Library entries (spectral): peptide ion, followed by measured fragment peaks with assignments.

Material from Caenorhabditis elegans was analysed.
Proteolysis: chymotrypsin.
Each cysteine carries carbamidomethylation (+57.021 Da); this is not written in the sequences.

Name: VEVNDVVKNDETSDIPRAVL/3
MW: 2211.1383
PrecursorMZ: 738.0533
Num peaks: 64
183.11 7
199.18 14
201.12 73 a2+
214.12 7 internal-VN
227.18 5
229.12 94 b2+
230.08 18 internal-ND
300.16 6
308.17 6
328.19 6 b3+
329.15 55 internal-VND
342.20 14
358.17 7 internal-KND
383.19 6
389.19 5
389.22 5
400.22 7
407.24 5
411.19 6
428.21 21 internal-VNDV
440.18 10
458.19 7 internal-EVND
458.31 4 y4+
487.22 5 internal-KNDE
514.30 6
537.35 4
539.25 6 b5-H2O+
555.36 100 y5+
557.26 10 b5+
585.34 5
639.30 5 b6-NH3+
656.33 6 b6+
668.45 74 y6+
755.44 4
780.37 4
783.47 27 y7+
785.38 4
790.32 11
800.45 6
856.49 11
870.51 47 y8+
884.45 5
889.39 5
971.55 41 y9+
1013.49 5
1071.62 18
1082.58 9 y10-H2O+
1100.59 21 y10+
1170.69 9
1215.62 25 y11+
1217.53 4
1241.72 7
1311.65 4 y12-H2O+
1312.77 6
1326.67 4
1329.66 51 y12+
1439.75 5 y13-H2O+
1457.76 50 y13+
1544.71 4 b14+
1556.83 22 y14+
1757.95 7
1770.92 6 y16+
1884.96 10 y17+
1984.03 12 y18+
Probability: 99%

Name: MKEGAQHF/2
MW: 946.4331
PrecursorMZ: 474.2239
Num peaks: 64
101.07 2 imm Q
104.05 13 imm M
110.07 24 imm H
120.08 5 imm F
129.10 100
130.09 3
138.07 2
156.08 4
166.09 4 y1+
175.11 3
175.12 3
185.09 2
187.07 2
187.11 3
195.11 4
200.10 2
203.10 3
212.14 2
221.10 3
240.10 3
240.13 5
243.12 5 b2-NH3+
249.10 7
257.12 4 internal-GAQ
257.14 3
260.14 8 b2+
266.13 2
285.14 8 y2-H2O+
303.18 2
312.17 2
333.19 2
366.19 6
368.16 2
371.18 2 b3-H2O+
386.17 4 internal-EGAQ
389.19 9 b3+
394.18 4 internal-GAQH
412.19 2
414.18 9 y3-NH3+
429.24 4
431.20 3 y3+
460.19 3
477.22 9
495.23 11
497.24 3
502.24 3 y4+
505.22 6
514.26 4
523.23 14
541.24 4
559.26 18 y5+
605.28 52
623.33 2
632.30 11
651.32 6
653.27 4
669.33 2
670.29 16 y6-H2O+
688.31 25 y6+
704.36 2
745.38 7
754.37 3
799.37 6 y7-NH3+
816.40 19 y7+
Probability: 99%

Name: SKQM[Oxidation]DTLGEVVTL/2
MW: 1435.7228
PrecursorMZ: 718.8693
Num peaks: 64
129.10 44
132.10 17 y1+
136.08 16
143.12 6
155.08 8
157.13 13
171.11 9
171.15 7
173.13 20
182.08 8
183.11 9
183.15 8
185.13 12
187.07 12
187.14 20
197.13 8
201.12 33
212.10 10
215.14 16 y2-H2O+
216.10 6
228.14 6
229.12 8
233.15 100 y2+
240.13 7
244.09 6
263.14 7
269.13 7
286.14 14 internal-GEV
294.18 8
313.19 27
329.18 15
386.20 16
457.14 8
471.73 8
491.23 23 b4+
494.72 7 b9-H2O++
503.73 9 b9++
513.25 8
514.31 6
587.25 7
605.26 7
644.17 7
645.25 7
689.29 7 b6-H2O+
739.45 8
756.39 9 b7-CH4SO+
791.33 6
820.38 15 b7+
870.43 7
877.41 22 b8+
888.44 22
942.45 27 b9-CH4SO+
988.44 20 b9-H2O+
1006.45 91 b9+
1023.52 7
1025.50 91
1041.52 20 b10-CH4SO+
1087.51 13 b10-H2O+
1092.50 10
1105.52 55 b10+
1124.57 10
1140.60 10 b11-CH4SO+
1204.59 8 b11+
1252.62 7
Probability: 99%

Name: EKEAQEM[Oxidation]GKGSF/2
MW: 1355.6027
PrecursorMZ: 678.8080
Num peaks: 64
120.08 7 imm F
129.10 81
166.09 24 y1+
186.12 24 internal-GK
195.11 12
200.10 6 internal-AQ
222.12 24
240.13 100 b2-H2O+
253.12 14 y2+
258.15 19 b2+
268.13 6
269.16 8
277.09 6 internal-EM[Oxidation]
286.14 15
311.14 10 internal-EAQ-H2O
311.17 6
323.17 7
329.15 10 internal-EAQ
333.16 17 internal-M[Oxidation]GK
351.17 29
357.18 10
369.18 40 b3-H2O+
387.19 42 b3+
388.12 8
438.24 20 y4+
440.18 6
440.22 21 b4-H2O+
457.24 7 internal-KEAQ
480.21 12
495.26 40 y5+
533.24 6
551.25 8
578.30 18 y6-CH4SO+
642.29 21 y6+
689.33 13
697.32 6 b6-H2O+
707.34 13 y7-CH4SO+
753.33 9 y7-H2O+
771.34 14 y7+
817.39 6
899.39 7 y8+
906.43 18 y9-CH4SO+
965.47 7
970.43 15 y9+
1017.47 7
1022.49 7
1035.48 16 y10-CH4SO+
1086.49 7 b10-H2O+
1099.47 13 y10+
1109.53 8
1127.54 9 b11-CH4SO+
1135.54 9
1145.54 7
1163.57 11 y11-CH4SO+
1171.56 7
1173.53 8 b11-H2O+
1191.54 10 b11+
1209.55 6 y11-H2O+
1227.57 12 y11+
1256.59 7
1274.61 25
1292.61 19
1320.59 6
1338.60 21
Probability: 99%